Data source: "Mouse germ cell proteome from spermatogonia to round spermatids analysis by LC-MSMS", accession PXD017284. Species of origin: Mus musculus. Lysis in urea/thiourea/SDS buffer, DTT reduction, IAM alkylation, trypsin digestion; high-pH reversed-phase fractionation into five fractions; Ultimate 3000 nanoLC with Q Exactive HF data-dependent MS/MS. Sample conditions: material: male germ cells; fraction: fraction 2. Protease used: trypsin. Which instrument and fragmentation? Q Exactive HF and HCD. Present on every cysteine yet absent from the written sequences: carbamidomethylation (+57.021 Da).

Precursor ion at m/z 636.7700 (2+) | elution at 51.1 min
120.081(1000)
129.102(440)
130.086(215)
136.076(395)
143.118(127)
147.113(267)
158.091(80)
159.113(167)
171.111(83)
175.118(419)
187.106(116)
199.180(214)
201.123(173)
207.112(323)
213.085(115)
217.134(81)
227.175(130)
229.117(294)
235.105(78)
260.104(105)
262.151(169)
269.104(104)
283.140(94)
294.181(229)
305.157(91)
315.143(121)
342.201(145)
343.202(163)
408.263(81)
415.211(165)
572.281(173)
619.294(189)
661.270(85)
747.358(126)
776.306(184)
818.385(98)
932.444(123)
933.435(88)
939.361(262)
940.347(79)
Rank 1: VSFYDMDHMK - 99%
Modified residues: none
Error: -4.7 ppm
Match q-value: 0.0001
Order taken from the database: V1-S2, M6-D7, H8-M9
Fragment assignments:
120.081(1000) imm F
129.102(440) y1-H2O+
130.086(215) y1-NH3+
136.076(395) imm Y
143.118(127) unassigned
147.113(267) y1+
158.091(80) unassigned
159.113(167) a2+
171.111(83) unassigned
175.118(419) unassigned
187.106(116) b2+
199.180(214) unassigned
201.123(173) unassigned
207.112(323) unassigned
213.085(115) unassigned
217.134(81) unassigned
227.175(130) unassigned
229.117(294) unassigned
235.105(78) unassigned
260.104(105) unassigned
262.151(169) unassigned
269.104(104) unassigned
283.140(94) unassigned
294.181(229) unassigned
305.157(91) unassigned
315.143(121) unassigned
342.201(145) unassigned
343.202(163) unassigned
408.263(81) unassigned
415.211(165) y3+
572.281(173) unassigned
619.294(189) unassigned
661.270(85) y5+
747.358(126) unassigned
776.306(184) y6+
818.385(98) unassigned
932.444(123) unassigned
933.435(88) unassigned
939.361(262) y7+
940.347(79) unassigned